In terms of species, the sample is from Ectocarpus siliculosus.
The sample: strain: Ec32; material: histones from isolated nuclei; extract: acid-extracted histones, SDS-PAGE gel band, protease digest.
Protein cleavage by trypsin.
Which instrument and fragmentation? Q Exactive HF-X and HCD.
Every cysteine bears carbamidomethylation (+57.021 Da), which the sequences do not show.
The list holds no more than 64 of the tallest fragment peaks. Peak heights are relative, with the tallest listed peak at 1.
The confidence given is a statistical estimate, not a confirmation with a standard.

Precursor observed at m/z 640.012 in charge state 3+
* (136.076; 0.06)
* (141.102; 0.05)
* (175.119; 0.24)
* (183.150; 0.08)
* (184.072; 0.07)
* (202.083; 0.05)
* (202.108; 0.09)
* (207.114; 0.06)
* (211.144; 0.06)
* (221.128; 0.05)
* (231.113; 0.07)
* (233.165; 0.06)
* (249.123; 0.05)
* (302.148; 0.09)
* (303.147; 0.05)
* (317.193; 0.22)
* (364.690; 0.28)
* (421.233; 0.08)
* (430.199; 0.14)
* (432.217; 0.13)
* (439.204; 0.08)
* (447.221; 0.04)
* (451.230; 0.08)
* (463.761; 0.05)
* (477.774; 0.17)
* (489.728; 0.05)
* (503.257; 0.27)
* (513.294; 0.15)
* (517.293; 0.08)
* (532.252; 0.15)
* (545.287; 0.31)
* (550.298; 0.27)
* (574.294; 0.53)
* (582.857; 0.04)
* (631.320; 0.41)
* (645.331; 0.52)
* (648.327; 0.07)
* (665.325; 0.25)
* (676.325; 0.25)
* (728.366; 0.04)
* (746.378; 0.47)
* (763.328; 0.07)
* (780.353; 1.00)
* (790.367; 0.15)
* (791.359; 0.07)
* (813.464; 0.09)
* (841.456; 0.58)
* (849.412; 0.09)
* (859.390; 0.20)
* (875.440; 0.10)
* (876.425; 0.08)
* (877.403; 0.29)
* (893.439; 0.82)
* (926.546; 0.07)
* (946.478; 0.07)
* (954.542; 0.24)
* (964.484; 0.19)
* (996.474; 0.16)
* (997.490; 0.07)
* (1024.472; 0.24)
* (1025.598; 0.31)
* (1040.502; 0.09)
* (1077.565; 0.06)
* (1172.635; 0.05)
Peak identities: 175.119 = y1, 317.193 = y3, 432.217 = y4, 503.257 = y5, 574.294 = y6, 645.331 = y7, 746.378 = y8, 893.439 = y9, 964.484 = y10, 1077.565 = y11, 532.252 = b4, 631.320 = b5, 728.366 = b6, 364.690 = b6++, 841.456 = b7, 421.233 = b7++, 954.542 = b8, 477.774 = b8++, 513.294 = b9++, 875.440 = y9-H2O, 876.425 = y9-NH3, 946.478 = y10-H2O, 303.147 = b2-NH3, 813.464 = a7, 926.546 = a8, 183.150 = PI-CO internal, 211.144 = PI internal, 221.128 = FT-CO internal, 231.113 = FT-H2O internal, 249.123 = FT internal, 136.076 = imm. Y
Call: YRPDVPILAFTAAADAAR (secure)
Mods: none
Theoretical neutral mass: 1917.0108 Da
Intensity explained: 56%
Protein: Pyruvate kinase (Esi_0349_0012, D7FYR2)
Residues: 421-438
Taxon: Ectocarpus siliculosus